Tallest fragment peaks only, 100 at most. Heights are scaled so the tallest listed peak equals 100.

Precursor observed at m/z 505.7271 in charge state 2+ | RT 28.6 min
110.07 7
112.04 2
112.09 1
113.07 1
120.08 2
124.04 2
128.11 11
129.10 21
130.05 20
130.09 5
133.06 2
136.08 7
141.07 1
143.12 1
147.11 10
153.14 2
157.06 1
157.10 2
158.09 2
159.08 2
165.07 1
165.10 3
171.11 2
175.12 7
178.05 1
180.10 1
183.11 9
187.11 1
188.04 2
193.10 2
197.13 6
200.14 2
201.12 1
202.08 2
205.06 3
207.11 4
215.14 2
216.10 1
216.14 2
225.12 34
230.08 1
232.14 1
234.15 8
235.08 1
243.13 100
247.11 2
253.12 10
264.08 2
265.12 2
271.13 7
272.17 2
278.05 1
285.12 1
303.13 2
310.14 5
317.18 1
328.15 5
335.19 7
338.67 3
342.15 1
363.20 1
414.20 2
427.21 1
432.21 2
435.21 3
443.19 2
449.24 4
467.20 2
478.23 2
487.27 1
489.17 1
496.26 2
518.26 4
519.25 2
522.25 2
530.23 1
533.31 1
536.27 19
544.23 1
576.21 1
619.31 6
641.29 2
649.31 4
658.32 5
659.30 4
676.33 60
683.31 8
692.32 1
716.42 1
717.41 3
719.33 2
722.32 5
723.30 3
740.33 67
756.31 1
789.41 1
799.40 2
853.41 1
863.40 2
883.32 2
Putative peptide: [+42.0106]-DLGM[+15.9949]SNTSK 80% or another sequence or form 20%
Neutral mass: 1009.440 Da
Annotation:
129.10	y1-H2O
130.05	a1
130.09	y1-NH3
143.12	internal LG-CO
147.11	y1
171.11	internal LG
202.08	internal SN
205.06	internal GM[+15.9949]
216.10	internal NT
216.14	y2-H2O
225.12	y4++
234.15	y2
235.08	internal M[+15.9949]S
243.13	a2
253.12	b2-H2O
271.13	b2
285.12	internal SNT-H2O
303.13	internal SNT
310.14	b3-H2O
317.18	y3-H2O
328.15	b3
335.19	y3
427.21	y8++
432.21	y4-NH3
449.24	y4
518.26	y5-H2O
536.27	y5
619.31	y6-CH4SO
676.33	y7-CH4SO
683.31	y6
722.32	y7-H2O
723.30	y7-NH3
740.33	y7
789.41	y8-CH4SO
853.41	y8

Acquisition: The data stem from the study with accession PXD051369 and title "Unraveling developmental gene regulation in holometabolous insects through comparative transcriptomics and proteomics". Source organism: Bombyx mori. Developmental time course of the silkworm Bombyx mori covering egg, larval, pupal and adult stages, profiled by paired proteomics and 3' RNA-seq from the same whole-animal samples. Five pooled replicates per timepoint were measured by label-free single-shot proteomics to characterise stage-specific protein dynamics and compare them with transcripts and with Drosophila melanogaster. Experimental condition: material: whole animal; time: pupa, day 3 post-pupation; stage: pupa. Proteins were subjected to digestion with trypsin. For these measurements the instrument was Orbitrap Exploris 480 and fragmentation was done by HCD.